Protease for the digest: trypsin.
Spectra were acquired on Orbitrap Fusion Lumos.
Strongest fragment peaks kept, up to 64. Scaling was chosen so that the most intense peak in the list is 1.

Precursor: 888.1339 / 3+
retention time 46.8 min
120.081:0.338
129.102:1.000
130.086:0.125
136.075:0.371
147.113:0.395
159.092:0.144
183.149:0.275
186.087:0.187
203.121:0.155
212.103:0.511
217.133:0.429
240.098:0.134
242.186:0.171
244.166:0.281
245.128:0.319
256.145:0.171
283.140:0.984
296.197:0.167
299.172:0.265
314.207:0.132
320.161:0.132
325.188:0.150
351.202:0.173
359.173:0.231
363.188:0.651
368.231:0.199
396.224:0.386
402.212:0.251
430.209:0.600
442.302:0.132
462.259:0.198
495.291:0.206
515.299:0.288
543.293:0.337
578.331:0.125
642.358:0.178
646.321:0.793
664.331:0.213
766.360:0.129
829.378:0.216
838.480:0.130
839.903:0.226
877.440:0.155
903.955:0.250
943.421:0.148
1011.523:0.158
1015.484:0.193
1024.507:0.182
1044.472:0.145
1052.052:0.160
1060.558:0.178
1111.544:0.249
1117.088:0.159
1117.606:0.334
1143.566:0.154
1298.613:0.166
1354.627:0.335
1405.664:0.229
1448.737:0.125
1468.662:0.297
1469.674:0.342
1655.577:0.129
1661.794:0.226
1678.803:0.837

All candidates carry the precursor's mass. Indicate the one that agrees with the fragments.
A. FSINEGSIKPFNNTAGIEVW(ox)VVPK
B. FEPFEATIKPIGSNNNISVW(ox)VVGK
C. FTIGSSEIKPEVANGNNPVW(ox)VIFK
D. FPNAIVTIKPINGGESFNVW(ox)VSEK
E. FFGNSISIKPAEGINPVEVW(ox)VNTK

Choice D, FPNAIVTIKPINGGESFNVW(ox)VSEK.

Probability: 0.90
Explained peaks: y1-H2O 129.10 | internal PNA 283.14 | y15 1678.80 | y5-H2O 646.32 | y3 363.19 | b4 430.21 | internal PN 212.10 | a2 217.13 | y1 147.11 | internal PNAI 396.22 | y13 M+1 1469.67 | imm. F 120.08 | b5 543.29 | y12 1354.63 | b2 245.13 | y13 1468.66 | a5 515.30 | internal NAI 299.17 | a4 402.21 | y16²⁺ 903.96 | y9 1111.54 | b3 359.17 | y15-NH3 1661.79 | y15²⁺ 839.90 | y5 664.33 | internal PNAIV 495.29 | y4 462.26 | internal NA 186.09 | y8 1024.51 | y19²⁺ 1060.56 | b6 642.36 | internal IK 242.19 | internal IVT-H2O 296.20 | y19-NH3²⁺ 1052.05 | y20²⁺ 1117.09 | y7 877.44 | internal PIN 325.19 | imm. W 159.09 | internal VTIK 442.30 | internal IVT 314.21 | b8-H2O 838.48 | y1-NH3 130.09